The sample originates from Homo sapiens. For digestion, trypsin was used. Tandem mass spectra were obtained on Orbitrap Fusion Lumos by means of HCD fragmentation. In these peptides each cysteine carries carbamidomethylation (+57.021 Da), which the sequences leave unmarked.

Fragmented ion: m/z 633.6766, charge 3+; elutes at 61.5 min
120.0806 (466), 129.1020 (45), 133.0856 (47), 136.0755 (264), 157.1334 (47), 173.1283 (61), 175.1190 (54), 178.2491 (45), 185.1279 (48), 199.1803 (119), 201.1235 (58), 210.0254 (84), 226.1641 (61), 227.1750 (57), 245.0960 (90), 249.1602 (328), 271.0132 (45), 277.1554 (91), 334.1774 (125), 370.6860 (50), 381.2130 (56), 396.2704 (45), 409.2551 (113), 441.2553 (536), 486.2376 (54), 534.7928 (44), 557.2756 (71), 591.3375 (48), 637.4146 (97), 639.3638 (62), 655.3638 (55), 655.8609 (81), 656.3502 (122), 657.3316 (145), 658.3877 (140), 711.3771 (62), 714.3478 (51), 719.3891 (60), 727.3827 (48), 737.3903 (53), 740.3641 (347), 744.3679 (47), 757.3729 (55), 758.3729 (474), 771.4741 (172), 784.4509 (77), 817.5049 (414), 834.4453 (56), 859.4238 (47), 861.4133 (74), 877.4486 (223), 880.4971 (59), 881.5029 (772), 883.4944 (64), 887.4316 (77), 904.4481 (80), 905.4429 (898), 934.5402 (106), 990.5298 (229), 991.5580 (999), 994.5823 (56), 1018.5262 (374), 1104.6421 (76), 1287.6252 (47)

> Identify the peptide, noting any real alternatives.
R(+10)VDFETFLPM(ox)LQAVAK(+8) [0.99]

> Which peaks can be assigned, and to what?
120.0806 imm F; 226.1641 y2; 245.0960 int. PM(ox); 249.1602 b2-NH3; 370.6860 b6-H2O²⁺; 381.2130 b3; 396.2704 y4; 409.2551 y8-CH4SO²⁺; 441.2553 y8²⁺; 486.2376 int. PM(ox)LQ; 557.2756 int. PM(ox)LQA; 637.4146 y6; 656.3502 int. PM(ox)LQAV; 657.3316 b5; 740.3641 b6-H2O; 758.3729 b6; 784.4509 y7; 817.5049 y8-CH4SO; 877.4486 a7; 881.5029 y8; 887.4316 b7-H2O; 905.4429 b7; 990.5298 a8; 994.5823 y9; 1018.5262 b8

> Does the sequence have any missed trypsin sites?
None present.

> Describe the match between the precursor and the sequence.
Calculated m/z 633.6770 implies an error of -0.6 ppm.

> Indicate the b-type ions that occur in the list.
b3, b5, b6, b7 and b8.